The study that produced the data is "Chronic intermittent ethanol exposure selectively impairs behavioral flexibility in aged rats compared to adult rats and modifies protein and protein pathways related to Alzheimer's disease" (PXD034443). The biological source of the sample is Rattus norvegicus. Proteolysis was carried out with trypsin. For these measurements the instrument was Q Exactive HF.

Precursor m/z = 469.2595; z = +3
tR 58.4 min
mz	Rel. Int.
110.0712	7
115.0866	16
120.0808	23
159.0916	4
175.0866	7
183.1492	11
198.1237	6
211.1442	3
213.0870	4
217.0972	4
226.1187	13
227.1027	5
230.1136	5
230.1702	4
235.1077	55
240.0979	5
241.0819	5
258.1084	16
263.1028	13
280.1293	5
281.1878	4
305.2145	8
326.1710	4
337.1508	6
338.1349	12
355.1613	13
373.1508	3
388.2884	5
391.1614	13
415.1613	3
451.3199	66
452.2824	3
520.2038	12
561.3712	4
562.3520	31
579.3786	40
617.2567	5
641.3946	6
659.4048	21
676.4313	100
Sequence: DFQEPLPQK(+304.21) (very high, 99%)
Modifications: a TMTpro tag on K9
Elemental formula: C58[13C]7H101N13[15N]2O19
Theoretical neutral mass: 1404.7574 Da
Precursor mass error: -0.5 ppm
Share of listed intensity explained: 84%
Bonds covered: 7 of 8
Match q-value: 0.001
Stretches of unproven order: D1-F2
Fragment ions: 120.0808 immonium F, 183.1492 internal PL-CO, 198.1237 internal PQ-CO, 211.1442 internal PL, 226.1187 internal PQ, 227.1027 internal EP, 230.1136 internal QE-CO, 235.1077 a2, 240.0979 internal QE-H2O, 258.1084 internal QE, 263.1028 b2, 305.2145 whole tag, 337.1508 internal QEP-H2O, 355.1613 internal QEP, 373.1508 b3-H2O, 391.1614 b3, 451.3199 y1, 520.2038 b4, 561.3712 y2-H2O, 562.3520 y2-NH3, 579.3786 y2, 617.2567 b5, 659.4048 y3-NH3, 676.4313 y3